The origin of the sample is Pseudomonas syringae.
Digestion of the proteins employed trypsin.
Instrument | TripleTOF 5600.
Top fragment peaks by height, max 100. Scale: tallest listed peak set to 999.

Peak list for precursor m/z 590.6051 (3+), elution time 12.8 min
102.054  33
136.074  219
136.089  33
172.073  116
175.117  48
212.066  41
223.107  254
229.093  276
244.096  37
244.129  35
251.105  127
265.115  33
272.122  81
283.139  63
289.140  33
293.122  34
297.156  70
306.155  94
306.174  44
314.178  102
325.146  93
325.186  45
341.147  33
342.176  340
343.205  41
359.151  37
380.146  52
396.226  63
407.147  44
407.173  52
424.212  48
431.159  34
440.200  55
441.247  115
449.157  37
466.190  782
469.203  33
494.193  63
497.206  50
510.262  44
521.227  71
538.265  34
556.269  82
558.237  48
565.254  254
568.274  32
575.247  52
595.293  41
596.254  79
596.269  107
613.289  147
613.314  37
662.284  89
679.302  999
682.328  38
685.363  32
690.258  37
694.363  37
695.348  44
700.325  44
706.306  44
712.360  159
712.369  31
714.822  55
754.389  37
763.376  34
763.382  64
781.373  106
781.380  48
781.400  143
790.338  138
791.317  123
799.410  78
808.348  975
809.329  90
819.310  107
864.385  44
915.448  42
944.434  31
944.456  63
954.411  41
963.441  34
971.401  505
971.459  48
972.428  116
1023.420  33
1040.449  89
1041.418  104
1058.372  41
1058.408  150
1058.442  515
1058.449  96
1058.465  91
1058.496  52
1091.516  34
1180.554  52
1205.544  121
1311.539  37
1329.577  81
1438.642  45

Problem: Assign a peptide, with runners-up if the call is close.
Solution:
* NGGIVDGVSYENVC[Carbamidomethyl]MR, 99%

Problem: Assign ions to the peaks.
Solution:
  175.117 y1
  306.155 y2
  466.190 y3
  565.254 y4
  679.302 y5
  808.348 y6
  971.401 y7
  1058.442 y8
  1329.577 y11
  714.822 y12^2+
  172.073 b2
  229.093 b3
  342.176 b4
  441.247 b5
  556.269 b6
  613.289 b7
  712.360 b8
  799.410 b9
  1091.516 b11
  1205.544 b12
  449.157 y3-NH3
  662.284 y5-NH3
  790.338 y6-H2O
  791.317 y6-NH3
  1040.449 y8-H2O
  1041.418 y8-NH3
  1311.539 y11-H2O
  706.306 y12-NH3^2+
  212.066 b3-NH3
  325.146 b4-NH3
  424.212 b5-NH3
  538.265 b6-H2O
  595.293 b7-H2O
  596.269 b7-NH3
  694.363 b8-H2O
  695.348 b8-NH3
  781.380 b9-H2O
  944.456 b10-H2O
  223.107 int SY-CO
  244.129 int GVS
  251.105 int SY
  272.122 int VDG
  380.146 int SYE
  102.054 imm(E)
  136.074 imm(Y)

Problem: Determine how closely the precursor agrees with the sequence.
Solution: Compared with the calculated m/z (590.6030), the error amounts to +3.5 ppm.